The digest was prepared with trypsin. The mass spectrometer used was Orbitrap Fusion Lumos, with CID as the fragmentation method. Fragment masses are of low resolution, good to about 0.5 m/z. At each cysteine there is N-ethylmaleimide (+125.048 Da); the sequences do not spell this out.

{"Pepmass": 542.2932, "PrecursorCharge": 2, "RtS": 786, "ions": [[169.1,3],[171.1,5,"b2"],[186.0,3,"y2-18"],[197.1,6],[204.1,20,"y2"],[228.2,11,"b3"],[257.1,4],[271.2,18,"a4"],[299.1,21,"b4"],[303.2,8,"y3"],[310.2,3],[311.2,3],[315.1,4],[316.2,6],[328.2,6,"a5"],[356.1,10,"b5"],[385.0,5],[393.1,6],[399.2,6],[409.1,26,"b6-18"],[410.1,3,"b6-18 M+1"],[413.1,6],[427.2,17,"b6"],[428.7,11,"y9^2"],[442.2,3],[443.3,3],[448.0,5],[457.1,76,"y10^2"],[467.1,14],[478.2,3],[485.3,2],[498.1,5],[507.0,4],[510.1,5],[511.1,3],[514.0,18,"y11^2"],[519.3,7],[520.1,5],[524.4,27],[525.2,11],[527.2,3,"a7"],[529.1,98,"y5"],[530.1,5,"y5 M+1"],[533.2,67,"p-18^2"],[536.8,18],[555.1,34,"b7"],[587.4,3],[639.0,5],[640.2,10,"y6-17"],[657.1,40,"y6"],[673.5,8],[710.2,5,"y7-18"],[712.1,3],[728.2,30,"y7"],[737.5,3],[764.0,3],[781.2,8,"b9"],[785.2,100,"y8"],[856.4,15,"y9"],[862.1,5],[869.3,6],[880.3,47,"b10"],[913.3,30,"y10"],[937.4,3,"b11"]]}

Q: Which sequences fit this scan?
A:
#1 GLGAGAQPEVGK: confident

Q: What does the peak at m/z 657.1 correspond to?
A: That peak, m/z 657.1, is y6: the last 6 residues (QPEVGK), charge 1+.

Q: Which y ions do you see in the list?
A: y2, y3, y5, y6, y7, y8, y9, y10 and y11.